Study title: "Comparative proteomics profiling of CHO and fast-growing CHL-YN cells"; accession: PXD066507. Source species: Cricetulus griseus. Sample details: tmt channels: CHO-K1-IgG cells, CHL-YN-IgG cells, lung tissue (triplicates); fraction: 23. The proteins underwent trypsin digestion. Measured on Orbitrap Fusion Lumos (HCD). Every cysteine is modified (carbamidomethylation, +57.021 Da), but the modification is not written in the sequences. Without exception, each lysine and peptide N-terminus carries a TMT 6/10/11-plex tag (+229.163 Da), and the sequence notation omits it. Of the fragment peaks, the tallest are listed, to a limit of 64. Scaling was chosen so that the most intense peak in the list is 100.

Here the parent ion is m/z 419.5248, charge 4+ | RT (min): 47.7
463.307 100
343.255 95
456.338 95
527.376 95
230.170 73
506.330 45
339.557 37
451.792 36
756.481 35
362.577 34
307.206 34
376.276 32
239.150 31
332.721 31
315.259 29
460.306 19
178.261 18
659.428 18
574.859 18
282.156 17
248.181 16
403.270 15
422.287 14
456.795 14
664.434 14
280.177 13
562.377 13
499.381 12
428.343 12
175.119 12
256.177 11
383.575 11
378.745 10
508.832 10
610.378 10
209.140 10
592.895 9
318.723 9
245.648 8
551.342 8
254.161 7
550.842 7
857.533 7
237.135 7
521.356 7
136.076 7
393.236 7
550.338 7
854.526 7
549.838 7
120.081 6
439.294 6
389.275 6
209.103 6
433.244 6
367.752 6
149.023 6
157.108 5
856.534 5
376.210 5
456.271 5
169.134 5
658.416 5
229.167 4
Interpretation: LLAHVRPPVSK (0.99)
Chemical formula: C72[13C]8H137N19[15N]2O17
Error: -0.6 ppm
Explained intensity: 75%
Cleavages seen: 10 of 10
Neutral mass: 1674.070 Da
Residues whose order the peaks leave open: none
Annotation: 376.276: y1, 463.307: y2, 562.377: y3, 659.428: y4, 756.481: y5, 378.745: y5²⁺, 456.795: y6²⁺, 506.330: y7²⁺, 574.859: y8²⁺, 383.575: y8³⁺, 610.378: y9²⁺, 343.255: b1, 456.338: b2, 527.376: b3, 664.434: b4, 332.721: b4²⁺, 460.306: b6²⁺, 307.206: b6³⁺, 508.832: b7²⁺, 339.557: b7³⁺, 451.792: b6-NH3²⁺, 315.259: a1, 428.343: a2, 499.381: a3, 209.103: internal-AH, 209.140: internal-HV-CO, 237.135: internal-HV, 254.161: internal-RP, 256.177: internal-VR, 393.236: internal-HVR, 230.170: whole tag